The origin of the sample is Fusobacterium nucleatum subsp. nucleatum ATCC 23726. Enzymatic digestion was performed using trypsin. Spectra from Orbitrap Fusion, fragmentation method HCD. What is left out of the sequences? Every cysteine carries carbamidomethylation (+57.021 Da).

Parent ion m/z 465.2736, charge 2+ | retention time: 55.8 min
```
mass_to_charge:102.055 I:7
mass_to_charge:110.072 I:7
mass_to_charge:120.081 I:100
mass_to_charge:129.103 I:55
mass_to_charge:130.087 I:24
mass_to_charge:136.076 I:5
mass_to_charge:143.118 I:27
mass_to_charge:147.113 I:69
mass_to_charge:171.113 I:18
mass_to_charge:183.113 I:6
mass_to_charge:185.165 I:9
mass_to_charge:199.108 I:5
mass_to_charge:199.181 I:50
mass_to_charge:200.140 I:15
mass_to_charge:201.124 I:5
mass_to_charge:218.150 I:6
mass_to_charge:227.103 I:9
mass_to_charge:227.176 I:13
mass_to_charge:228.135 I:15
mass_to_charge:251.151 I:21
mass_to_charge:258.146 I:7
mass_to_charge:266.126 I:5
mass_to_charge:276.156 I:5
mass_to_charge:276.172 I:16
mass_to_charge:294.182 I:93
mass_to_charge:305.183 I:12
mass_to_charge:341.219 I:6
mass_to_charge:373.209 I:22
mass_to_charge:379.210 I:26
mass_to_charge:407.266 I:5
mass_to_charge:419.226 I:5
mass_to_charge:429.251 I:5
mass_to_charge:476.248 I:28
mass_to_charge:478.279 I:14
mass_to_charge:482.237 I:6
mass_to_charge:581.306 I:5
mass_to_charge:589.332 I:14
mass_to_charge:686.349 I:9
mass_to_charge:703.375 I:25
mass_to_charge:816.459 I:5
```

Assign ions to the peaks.
147.113 = y1+ +K | 218.150 = y2+ +A | 305.183 = y3+ +S | 419.226 = y4+ +N | 476.248 = y5+ +G | 589.332 = y6+ +L | 703.375 = y7+ +N | 816.459 = y8+ +L | 227.176 = b2+ +LL | 341.219 = b3+ +N | 129.103 = y1-H2O+ | 130.087 = y1-NH3+ | 200.140 = y2-H2O+ | 201.124 = y2-NH3+ | 686.349 = y7-NH3+ | 199.181 = a2+

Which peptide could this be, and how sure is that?
LLNLGNSAK [0.99]

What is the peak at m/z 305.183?
The ion y3+ gives the peak at m/z 305.183; it corresponds to the last 3 residues (SAK), charge 1+.

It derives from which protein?
RNA polymerase sigma factor SigA (rpoD, D5RBS4), residues 135 to 143.

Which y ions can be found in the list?
y1, y2, y3, y4, y5, y6, y7 and y8.

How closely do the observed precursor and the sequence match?
The calculated value is m/z 465.2744, and the resulting error is -1.6 ppm.